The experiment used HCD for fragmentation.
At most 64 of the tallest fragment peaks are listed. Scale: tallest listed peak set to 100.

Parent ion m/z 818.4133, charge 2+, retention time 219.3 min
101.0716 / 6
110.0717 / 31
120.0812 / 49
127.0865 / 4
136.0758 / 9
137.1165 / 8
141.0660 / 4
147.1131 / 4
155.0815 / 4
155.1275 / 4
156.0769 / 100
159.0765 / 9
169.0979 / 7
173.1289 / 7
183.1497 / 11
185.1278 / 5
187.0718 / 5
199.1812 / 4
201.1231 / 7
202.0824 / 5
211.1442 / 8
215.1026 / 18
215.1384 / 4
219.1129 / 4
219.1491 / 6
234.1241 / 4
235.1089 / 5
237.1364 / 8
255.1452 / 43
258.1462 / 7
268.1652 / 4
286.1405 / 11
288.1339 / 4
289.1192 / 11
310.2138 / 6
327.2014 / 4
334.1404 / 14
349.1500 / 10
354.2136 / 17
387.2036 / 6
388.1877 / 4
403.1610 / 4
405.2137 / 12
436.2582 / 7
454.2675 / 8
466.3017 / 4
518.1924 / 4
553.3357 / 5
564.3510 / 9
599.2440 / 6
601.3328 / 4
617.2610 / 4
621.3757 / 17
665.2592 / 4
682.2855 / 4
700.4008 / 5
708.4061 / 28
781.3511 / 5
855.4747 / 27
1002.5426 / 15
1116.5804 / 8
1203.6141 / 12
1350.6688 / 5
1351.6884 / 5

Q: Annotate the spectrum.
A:
156.0769,y1+
255.1452,y2+
354.2136,y3+
564.3510,y5+
621.3757,y6+
708.4061,y7+
855.4747,y8+
1002.5426,y9+
1116.5804,y10+
1203.6141,y11+
215.1026,b2+
286.1405,b3+
781.3511,b7+
237.1364,y2-H2O+
617.2610,b6-NH3+
258.1462,a3+
127.0865,internal GP-CO
155.0815,internal GP
159.0765,internal N[+0.9840]A-CO
183.1497,internal PI-CO
187.0718,internal N[+0.9840]A
202.0824,internal SN
211.1442,internal PI
219.1129,internal AF
235.1089,internal FS
268.1652,internal GPI
310.2138,internal PIV
334.1404,internal N[+0.9840]AF
349.1500,internal FSN
110.0717,imm. H
120.0812,imm. F

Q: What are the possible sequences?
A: VN[+0.9840]AFSNFFSGPIVVH
Match confidence: 99%

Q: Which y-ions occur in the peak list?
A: y1, y2, y3, y5, y6, y7, y8, y9, y10 and y11.

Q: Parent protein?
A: Receptor-type tyrosine-protein phosphatase C (PTPRC, P08575), residues 838 to 852.

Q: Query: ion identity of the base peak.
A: The ion y1+ accounts for m/z 156.0769: the last residue (H), charge 1+.

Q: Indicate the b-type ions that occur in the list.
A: b2, b3 and b7.